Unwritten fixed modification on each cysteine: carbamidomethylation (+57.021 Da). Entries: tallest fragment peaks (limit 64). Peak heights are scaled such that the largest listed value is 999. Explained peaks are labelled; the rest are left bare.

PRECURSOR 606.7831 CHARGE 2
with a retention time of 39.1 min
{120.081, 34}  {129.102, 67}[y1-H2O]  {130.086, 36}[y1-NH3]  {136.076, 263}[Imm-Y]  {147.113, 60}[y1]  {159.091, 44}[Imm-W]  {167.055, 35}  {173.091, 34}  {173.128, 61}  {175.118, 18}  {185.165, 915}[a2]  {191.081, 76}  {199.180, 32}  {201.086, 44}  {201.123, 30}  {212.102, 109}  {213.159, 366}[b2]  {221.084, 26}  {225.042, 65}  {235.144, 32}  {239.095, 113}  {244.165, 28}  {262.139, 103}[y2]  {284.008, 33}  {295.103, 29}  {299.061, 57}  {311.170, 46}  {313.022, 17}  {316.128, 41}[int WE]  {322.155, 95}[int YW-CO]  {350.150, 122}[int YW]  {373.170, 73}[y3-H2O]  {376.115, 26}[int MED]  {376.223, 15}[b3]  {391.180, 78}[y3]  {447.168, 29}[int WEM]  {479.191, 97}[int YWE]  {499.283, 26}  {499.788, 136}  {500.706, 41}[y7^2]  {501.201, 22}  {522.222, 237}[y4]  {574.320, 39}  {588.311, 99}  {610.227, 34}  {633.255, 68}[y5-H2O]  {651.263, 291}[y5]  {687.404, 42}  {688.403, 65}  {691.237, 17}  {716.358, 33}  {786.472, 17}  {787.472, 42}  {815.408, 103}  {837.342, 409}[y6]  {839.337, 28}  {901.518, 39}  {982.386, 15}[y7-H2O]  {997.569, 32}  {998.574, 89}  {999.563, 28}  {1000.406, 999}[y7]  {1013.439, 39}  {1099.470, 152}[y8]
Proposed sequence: IVYWEMEDK
Match probability: 99%
Runners-up: -
Modified residues: none
Calculated mass: 1211.5533 Da
Error: -1.3 ppm
Matched intensity: 72%
From protein: Programmed cell death 1 ligand 1 (CD274, Q9NZQ7)
Protein positions: 54-62
Protein's organism: Homo sapiens
Measured neutral mass: 1211.552 Da
Order not fixed by the main ion series: none

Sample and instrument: The sample originates from Homo sapiens. How were the ions fragmented? By HCD.